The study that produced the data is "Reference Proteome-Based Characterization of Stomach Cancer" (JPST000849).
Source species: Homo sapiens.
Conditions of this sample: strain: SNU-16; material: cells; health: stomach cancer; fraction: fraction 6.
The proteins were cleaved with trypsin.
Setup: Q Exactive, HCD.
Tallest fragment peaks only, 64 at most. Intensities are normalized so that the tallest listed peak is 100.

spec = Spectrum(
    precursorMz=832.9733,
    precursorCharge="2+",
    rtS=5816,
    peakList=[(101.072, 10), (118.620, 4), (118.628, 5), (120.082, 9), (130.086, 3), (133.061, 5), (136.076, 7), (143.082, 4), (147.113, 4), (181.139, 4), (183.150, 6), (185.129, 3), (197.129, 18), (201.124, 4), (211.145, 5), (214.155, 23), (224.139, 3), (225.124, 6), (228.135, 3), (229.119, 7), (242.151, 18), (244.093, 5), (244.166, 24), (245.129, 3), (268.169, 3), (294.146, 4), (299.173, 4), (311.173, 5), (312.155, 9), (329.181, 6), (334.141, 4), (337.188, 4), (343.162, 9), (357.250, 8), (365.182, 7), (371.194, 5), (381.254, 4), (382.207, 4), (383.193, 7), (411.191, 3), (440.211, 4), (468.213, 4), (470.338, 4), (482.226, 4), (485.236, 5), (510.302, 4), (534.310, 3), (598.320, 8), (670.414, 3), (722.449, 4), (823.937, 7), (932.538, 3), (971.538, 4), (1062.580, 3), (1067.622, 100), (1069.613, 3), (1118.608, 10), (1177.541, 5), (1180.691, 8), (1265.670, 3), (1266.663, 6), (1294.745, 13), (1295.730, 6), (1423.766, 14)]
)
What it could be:
#1 AAVENLPTFLVELSR[Label:13C(6)] [0.99]
Mods: a heavy SILAC label on R15 | Chemical formula: C69[13C]6H123N19O23 | Calculated mass: 1663.9241 Da | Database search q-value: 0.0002 | Taxon: Homo sapiens | Order not shown by the fragments: P7-F9, L10-V11
Assigned peaks:
- 1067.622: y9
- 214.155: a3
- 242.151: b3
- 1423.766: y12
- 1294.745: y11
- 120.082: imm. F
- 343.162: internal-VEN
- 1180.691: y10
- 598.320: b6
- 229.119: internal-VE
- 183.150: internal-LP-CO
- 1266.663: b12-H2O
- 485.236: b5
- 244.093: internal-EN
- 211.145: internal-LP
- 371.194: b4
- 143.082: b2
- 722.449: y6
- 181.139: y1
- 201.124: internal-LS
- 381.254: y3
- 468.213: b5-NH3
- 510.302: y4
- 224.139: b3-H2O
- 534.310: y9^2
- 268.169: y2
- 228.135: internal-NL